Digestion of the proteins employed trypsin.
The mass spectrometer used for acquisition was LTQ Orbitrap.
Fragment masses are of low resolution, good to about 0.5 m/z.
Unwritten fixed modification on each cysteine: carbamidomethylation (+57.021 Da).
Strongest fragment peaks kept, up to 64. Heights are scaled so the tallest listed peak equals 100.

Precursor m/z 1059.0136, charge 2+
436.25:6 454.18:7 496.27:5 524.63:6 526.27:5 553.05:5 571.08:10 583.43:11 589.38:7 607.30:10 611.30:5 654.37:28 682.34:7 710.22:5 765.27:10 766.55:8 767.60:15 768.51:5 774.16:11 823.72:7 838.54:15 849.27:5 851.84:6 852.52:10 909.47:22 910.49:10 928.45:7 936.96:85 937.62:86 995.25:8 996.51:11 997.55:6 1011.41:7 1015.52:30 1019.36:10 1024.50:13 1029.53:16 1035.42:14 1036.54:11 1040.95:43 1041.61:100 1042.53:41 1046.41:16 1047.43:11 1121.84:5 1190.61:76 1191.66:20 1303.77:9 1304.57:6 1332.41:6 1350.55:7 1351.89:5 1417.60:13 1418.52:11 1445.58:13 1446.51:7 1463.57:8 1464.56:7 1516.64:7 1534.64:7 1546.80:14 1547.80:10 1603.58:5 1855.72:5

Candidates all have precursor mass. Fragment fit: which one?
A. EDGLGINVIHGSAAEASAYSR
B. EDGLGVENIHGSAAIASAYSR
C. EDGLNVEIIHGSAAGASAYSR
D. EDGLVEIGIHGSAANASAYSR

Answer: B

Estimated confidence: 99%
Peak assignments:
454.18	b5-H2O
496.27	y4
583.43	y5
654.37	y6
682.34	b7-H2O
767.60	y7
768.51	y7 isotope
774.16	y15++
823.72	y16++
838.54	y8
909.47	y9 or b9-H2O
936.96	y19++
996.51	y10
997.55	y10 isotope
1190.61	y12
1191.66	y12 isotope
1303.77	y13
1350.55	b14
1516.64	b16-H2O
1534.64	b16
1546.80	y15
1547.80	y15 isotope